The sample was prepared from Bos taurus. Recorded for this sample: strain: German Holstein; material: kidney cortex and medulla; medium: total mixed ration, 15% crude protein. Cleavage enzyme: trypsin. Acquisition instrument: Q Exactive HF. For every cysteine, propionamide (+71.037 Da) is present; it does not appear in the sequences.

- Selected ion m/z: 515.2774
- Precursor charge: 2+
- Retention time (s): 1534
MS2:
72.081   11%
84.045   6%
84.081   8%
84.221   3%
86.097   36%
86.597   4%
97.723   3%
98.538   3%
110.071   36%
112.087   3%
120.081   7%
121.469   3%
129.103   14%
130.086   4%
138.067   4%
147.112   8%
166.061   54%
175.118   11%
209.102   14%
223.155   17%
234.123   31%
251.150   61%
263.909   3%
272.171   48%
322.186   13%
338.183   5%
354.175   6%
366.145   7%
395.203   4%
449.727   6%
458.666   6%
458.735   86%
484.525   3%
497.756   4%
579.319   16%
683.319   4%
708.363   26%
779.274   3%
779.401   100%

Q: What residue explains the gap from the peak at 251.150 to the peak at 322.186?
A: A residue mass of 71.037, that of alanine (A), matches the observed gap of 71.036.

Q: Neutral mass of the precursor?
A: 1028.540 Da = 2 × (m/z − 1.00728).

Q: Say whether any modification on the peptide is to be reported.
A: None.

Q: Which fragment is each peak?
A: [(175.118, "y1"), (338.183, "y2"), (395.203, "y3"), (579.319, "y5"), (708.363, "y6"), (779.401, "y7"), (458.735, "y8^2"), (251.150, "b2"), (322.186, "b3"), (449.727, "y8-H2O^2"), (223.155, "a2"), (209.102, "int HA"), (84.045, "immonium E-H2O"), (86.097, "immonium L/I"), (110.071, "immonium H"), (112.087, "immonium R-NH3")]

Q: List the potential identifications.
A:
- IHAEALGYR 0.99

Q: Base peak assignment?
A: That's y7 at m/z 779.401, in other words the last 7 residues (AEALGYR), charge 1+.